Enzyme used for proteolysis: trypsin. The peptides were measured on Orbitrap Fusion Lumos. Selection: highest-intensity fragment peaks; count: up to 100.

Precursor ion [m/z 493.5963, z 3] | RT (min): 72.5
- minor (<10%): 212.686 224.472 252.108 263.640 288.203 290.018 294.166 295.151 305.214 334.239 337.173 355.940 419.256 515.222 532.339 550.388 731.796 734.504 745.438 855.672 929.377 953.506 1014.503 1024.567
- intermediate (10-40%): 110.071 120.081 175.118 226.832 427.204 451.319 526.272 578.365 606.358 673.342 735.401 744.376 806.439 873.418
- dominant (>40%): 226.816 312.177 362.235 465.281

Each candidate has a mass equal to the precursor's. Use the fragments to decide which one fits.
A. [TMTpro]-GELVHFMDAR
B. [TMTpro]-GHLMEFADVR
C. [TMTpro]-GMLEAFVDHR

C fits best. Count the b and y ions that match: 2 for A, 2 for B and 14 for C.

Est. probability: 99%
Fragment assignments: {"362.235": "b(1)", "312.177": "y(2)", "465.281": "a(2)", "735.401": "b(4)", "606.358": "b(3)", "120.081": "Imm-F", "110.071": "Imm-H", "673.342": "y(5)", "744.376": "y(6)", "526.272": "y(4)", "806.439": "b(5)", "175.118": "y(1)", "578.365": "a(3)", "873.418": "y(7)", "427.204": "y(3)", "305.214": "intact tag", "294.166": "y(2)-H2O", "295.151": "y(2)-NH3", "334.239": "a(1)", "337.173": "y(5)++", "953.506": "b(6)", "263.640": "y(4)++"}